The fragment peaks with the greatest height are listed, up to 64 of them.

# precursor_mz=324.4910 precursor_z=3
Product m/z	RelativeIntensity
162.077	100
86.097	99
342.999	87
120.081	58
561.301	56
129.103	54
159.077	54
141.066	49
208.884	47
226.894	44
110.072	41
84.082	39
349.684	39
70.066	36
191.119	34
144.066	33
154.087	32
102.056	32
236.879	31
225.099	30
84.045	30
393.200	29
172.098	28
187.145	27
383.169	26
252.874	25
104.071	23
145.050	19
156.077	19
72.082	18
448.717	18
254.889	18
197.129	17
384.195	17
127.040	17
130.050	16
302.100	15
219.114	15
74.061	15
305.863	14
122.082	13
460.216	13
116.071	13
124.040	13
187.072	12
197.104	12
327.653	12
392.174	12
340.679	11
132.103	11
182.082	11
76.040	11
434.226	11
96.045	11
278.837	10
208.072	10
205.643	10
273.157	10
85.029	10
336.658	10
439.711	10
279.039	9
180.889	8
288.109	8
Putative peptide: GESHSREGL
Certainty: firm
Modifications: none
Molecular formula: C38H62N14O16
Calculated mass: 970.4468 Da
Mass error: +4.5 ppm
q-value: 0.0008
Protein: Kinase non-catalytic C-lobe domain-containing protein 1 (KNDC1, Q76NI1)
Position in protein: 270-278
Species: Homo sapiens
Precursor neutral mass: 970.451 Da
Order taken from the database: G1-E2, S5-R6
Peak identities:
immonium E-H2O 84.045
immonium L/I 86.097
immonium E 102.056
immonium H 110.072
y1 132.103
a2 159.077
b2 187.072
b6++ 327.653
y6-H2O++ 340.679
y6++ 349.684
b7-H2O++ 383.169
y7-H2O++ 384.195
b7++ 392.174
y7++ 393.200
y8-H2O++ 448.717
y5 561.301

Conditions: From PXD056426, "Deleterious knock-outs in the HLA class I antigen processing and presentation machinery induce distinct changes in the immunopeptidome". The sample analysed here came from Homo sapiens. Conditions of this sample: strain: HAP1; material: cultured cells; extract: HLA class I immunopeptides (W6/32 immunoprecipitation). There was no protease digestion in this experiment. Precursors were fragmented using HCD; instrument: Q Exactive HF.